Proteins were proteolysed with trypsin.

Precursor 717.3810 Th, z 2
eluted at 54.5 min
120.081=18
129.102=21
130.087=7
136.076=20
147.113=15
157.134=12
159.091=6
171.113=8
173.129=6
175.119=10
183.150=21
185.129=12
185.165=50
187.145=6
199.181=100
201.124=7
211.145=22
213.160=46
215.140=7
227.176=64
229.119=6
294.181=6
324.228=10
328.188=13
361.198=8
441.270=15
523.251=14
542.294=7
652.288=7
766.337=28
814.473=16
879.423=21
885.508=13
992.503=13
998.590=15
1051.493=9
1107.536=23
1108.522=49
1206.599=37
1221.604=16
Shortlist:
- VLIGGGMTYTFFK (confidence 0.99)
Modifications: none; Monoisotopic mass: 1432.7425 Da; Precursor error: +3.5 ppm; Explained intensity: 34%; Cleavages seen: 6 of 12; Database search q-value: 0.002
Peak annotations: 120.081 is F immonium, 129.102 is y1-H2O, 130.087 is y1-NH3, 136.076 is Y immonium, 147.113 is y1, 185.165 is a2, 213.160 is b2, 294.181 is y2, 542.294 is y4, 1051.493 is y9, 1108.522 is y10, 1221.604 is y11